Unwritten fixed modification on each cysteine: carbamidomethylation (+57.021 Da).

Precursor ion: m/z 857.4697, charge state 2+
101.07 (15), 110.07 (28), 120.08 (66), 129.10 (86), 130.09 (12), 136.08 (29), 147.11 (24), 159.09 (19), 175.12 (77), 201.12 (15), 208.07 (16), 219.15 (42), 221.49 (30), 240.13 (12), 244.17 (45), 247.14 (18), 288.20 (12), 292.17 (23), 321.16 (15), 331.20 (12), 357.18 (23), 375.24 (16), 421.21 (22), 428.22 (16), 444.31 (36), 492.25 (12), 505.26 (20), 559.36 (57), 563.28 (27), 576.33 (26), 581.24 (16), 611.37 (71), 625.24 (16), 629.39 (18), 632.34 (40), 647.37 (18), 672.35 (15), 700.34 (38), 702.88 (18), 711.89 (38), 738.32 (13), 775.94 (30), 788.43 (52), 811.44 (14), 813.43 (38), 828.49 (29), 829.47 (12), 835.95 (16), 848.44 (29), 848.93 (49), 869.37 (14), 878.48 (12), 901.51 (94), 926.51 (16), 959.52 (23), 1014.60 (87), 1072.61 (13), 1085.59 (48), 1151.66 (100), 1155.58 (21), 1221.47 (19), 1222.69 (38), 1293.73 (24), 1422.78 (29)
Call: YKEAAHLLNDALSIR, 0.99
Molecular formula: C76H124N22O23
Intensity explained: 51%
Bonds covered: 12 of 14
Protein's organism: Homo sapiens
Residues whose order the peaks leave open: N9-D10, A11-L12
Assigned peaks: imm. H = 110.07; imm. Y = 136.08; y1 = 175.12; int LS = 201.12; y2 = 288.20; b2 = 292.17; y3 = 375.24; b3 = 421.21; b4 = 492.25; y5 = 559.36; b5 = 563.28; y10²⁺ = 576.33; y12²⁺ = 647.37; a6 = 672.35; b6 = 700.34; y13-H2O²⁺ = 702.88; y13²⁺ = 711.89; y14²⁺ = 775.94; y7 = 788.43; b7 = 813.43; y8 = 901.51; b8 = 926.51; y9 = 1014.60; y10 = 1151.66; b10 = 1155.58; y11 = 1222.69; y12 = 1293.73; y13 = 1422.78

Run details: Sample species: Homo sapiens. Sample conditions: material: kidney tissue; method: LC-MS/MS, Q Exactive HF. Cleaved with trypsin. Dissociation method: HCD.